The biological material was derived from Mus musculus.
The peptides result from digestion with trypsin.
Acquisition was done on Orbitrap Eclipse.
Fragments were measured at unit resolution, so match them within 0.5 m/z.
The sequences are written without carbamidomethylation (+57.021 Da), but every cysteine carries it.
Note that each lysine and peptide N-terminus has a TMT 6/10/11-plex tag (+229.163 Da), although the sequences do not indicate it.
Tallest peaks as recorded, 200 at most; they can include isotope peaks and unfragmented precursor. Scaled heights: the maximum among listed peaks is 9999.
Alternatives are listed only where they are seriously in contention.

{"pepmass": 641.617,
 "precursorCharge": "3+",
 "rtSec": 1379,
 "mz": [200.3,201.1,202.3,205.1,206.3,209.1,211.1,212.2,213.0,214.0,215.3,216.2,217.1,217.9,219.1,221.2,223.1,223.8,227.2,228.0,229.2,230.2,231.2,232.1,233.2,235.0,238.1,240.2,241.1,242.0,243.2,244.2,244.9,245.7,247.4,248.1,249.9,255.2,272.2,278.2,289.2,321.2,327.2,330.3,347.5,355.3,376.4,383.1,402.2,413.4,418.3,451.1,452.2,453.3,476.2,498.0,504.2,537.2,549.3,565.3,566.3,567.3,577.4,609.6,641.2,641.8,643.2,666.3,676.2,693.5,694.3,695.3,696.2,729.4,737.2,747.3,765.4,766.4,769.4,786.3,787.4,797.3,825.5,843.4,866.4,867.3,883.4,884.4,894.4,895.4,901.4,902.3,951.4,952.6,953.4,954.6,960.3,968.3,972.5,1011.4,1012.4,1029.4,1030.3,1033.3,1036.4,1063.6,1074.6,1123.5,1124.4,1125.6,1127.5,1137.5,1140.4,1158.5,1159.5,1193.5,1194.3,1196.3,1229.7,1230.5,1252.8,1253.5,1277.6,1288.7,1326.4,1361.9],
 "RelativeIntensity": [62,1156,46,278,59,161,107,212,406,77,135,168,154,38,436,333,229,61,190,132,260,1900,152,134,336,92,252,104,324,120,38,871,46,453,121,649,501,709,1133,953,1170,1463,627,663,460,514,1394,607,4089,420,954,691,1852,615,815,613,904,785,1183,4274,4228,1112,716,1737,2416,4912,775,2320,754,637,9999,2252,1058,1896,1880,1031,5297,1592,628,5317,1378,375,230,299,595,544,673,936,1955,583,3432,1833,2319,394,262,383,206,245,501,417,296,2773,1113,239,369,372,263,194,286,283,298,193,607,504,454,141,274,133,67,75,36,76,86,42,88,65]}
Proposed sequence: GDYEAEGADGYNYNR, 0.99
Calculated mass: 1921.8281 Da; From protein: Angiotensin-converting enzyme 2 (Ace2, Q8R0I0); Location: 205-219; Organism: Mus musculus; Neutral mass: 1921.829 Da; Residues the ladder does not order: G1-D2, N14-R15
Explained peaks: 272.2 y2-NH3, 289.2 y2, 402.2 b2, 451.1 y7^2+, 452.2 y3, 453.3 y3 M+1, 476.2 b7^2+, 537.2 a3, 549.3 y4-NH3, 565.3 b3, 566.3 y4, 567.3 y4 M+1, 666.3 a4, 694.3 b4, 695.3 b4 M+1, 729.4 y5, 747.3 b5-H2O, 765.4 b5, 766.4 b5 M+1, 769.4 y6-NH3, 786.3 y6, 787.4 y6 M+1, 894.4 b6, 895.4 b6 M+1, 901.4 y7, 902.3 y7 M+1, 951.4 b7, 952.6 b7 M+1, 972.5 y8, 1011.4 y9-H2O, 1029.4 y9, 1030.3 y9 M+1, 1137.5 b9, 1158.5 y10, 1159.5 y10 M+1